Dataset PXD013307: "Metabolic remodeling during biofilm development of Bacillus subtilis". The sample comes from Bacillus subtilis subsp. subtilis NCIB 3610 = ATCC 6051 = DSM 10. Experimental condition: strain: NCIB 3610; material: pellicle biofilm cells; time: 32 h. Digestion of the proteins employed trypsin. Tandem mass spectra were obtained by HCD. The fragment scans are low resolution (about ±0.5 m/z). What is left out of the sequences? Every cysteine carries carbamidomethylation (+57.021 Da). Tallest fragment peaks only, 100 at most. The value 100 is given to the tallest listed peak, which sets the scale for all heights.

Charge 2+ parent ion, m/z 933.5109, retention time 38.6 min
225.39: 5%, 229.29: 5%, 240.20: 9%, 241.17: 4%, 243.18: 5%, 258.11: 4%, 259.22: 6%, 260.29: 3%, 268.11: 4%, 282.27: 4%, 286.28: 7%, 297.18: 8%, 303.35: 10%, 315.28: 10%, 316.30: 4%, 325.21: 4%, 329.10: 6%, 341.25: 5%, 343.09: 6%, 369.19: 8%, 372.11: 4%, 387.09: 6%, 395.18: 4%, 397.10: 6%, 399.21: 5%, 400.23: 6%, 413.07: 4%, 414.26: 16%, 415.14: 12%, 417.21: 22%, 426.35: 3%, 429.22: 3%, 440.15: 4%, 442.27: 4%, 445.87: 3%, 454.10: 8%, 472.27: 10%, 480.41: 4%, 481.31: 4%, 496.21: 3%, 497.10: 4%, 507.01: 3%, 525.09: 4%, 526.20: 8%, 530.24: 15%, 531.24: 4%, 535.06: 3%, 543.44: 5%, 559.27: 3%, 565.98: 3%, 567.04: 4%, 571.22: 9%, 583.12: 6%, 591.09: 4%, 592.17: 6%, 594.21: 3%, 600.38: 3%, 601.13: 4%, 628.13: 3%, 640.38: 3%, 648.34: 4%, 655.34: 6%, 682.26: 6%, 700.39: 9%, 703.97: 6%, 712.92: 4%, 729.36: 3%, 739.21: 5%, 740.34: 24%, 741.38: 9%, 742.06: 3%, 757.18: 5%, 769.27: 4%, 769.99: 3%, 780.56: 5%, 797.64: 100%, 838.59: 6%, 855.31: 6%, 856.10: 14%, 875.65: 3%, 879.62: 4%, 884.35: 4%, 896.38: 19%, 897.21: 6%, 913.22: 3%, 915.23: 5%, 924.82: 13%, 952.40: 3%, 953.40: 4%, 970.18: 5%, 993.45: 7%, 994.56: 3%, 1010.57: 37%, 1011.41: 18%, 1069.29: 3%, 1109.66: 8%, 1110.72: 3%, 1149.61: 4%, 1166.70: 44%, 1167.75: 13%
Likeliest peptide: VGN[Deamidated]GLEEGVNVGPIINKR - 0.95
PTMs: deamidation on N3
Theoretical neutral mass: 1865.0007 Da
Share of listed intensity explained: 53%
Cleavages seen: 11 of 17
From protein: Succinate-semialdehyde dehydrogenase [NADP(+)] (gabD, P94428)
Protein's organism: Bacillus subtilis
Observed mass: 1865.007 Da
Ion assignments:
| m/z | ion |
|---|---|
| 303.35 | y(2) +KR |
| 417.21 | y(3) +N |
| 530.24 | y(4) +I |
| 797.64 | y(7) +GPI |
| 896.38 | y(8) +V |
| 1010.57 | y(9) +N |
| 1109.66 | y(10) +V |
| 1166.70 | y(11) +G |
| 329.10 | b(4) |
| 442.27 | b(5) +L |
| 571.22 | b(6) +E |
| 700.39 | b(7) +E |
| 757.18 | b(8) +G |
| 399.21 | y(3)-18 |
| 400.23 | y(3)-17 |
| 1149.61 | y(11)-17 |
| 682.26 | b(7)-18 |
| 739.21 | b(8)-18 |
| 952.40 | b(10)-18 |
| 953.40 | b(10)-17 |
| 414.26 | a(5) |
| 729.36 | a(8) |
| 740.34 | y(6) or b(8)-17 |
| 531.24 | y(4) iso1 |
| 897.21 | y(8) iso1 |
| 1011.41 | y(9) iso1 |
| 1110.72 | y(10) iso1 |
| 1167.75 | y(11) iso1 |